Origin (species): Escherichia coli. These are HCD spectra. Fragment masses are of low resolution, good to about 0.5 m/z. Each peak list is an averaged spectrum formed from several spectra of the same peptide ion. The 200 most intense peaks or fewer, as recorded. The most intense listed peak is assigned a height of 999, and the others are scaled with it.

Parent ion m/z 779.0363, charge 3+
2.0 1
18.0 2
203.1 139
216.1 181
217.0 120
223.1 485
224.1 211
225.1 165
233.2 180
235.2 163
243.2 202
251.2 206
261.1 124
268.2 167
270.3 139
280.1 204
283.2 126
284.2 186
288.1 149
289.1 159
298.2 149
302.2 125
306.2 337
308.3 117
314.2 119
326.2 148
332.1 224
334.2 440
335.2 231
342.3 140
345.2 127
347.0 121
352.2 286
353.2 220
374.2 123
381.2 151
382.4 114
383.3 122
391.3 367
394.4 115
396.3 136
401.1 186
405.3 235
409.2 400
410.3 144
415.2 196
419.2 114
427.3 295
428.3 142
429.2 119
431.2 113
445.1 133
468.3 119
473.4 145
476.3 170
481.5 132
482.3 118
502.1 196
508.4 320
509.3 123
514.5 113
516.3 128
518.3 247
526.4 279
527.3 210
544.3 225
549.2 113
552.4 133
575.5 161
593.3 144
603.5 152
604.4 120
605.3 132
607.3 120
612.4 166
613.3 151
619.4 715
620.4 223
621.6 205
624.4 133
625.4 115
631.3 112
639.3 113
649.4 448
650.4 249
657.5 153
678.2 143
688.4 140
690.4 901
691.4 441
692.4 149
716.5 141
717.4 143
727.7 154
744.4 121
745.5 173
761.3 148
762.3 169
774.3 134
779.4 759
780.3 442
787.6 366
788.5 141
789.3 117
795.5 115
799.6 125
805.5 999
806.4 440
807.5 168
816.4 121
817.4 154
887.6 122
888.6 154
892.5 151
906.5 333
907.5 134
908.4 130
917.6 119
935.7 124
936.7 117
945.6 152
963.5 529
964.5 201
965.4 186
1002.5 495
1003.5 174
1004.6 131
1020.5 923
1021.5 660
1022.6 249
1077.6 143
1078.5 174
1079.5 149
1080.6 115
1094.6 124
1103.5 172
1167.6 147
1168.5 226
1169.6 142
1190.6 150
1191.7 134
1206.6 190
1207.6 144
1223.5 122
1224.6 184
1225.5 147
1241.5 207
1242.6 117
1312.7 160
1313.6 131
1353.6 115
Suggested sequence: ELTTVMSN(deam)SFGFGGTN(deam)ATLVMR (99%)
Elemental formula: C100H159N25O35S2
Intensity explained: 37%
Protein: 3-oxoacyl-[acyl-carrier-protein] synthase 1 (fabB, P0A953)
Organism: Escherichia coli
Stretches of unproven order: M6-S7, N8-F10, M21-R22
Identified fragments:
y2	306.2
y3	405.3
y4	518.3
y5	619.4
y6	690.4
y7	805.5
y8	906.5
y9	963.5
y10	1020.5
y11	1167.6
y12	1224.6
y15(2+)	787.6
y21(2+)	1103.5
b2	243.2
b4(2+)	223.1
b5	544.3
b7	762.3
b11	1168.5
y2-H2O	288.1
y2-NH3	289.1
y10-H2O	1002.5
b3-H2O	326.2
b7-H2O	744.4
b12-H2O(2+)	649.4
y5 M+1	620.4
y6 M+1	691.4
y7 M+1	806.4
y8 M+1	907.5
y9 M+1	964.5
y10 M+1	1021.5
b11 M+1	1169.6
y12 M+1	1225.5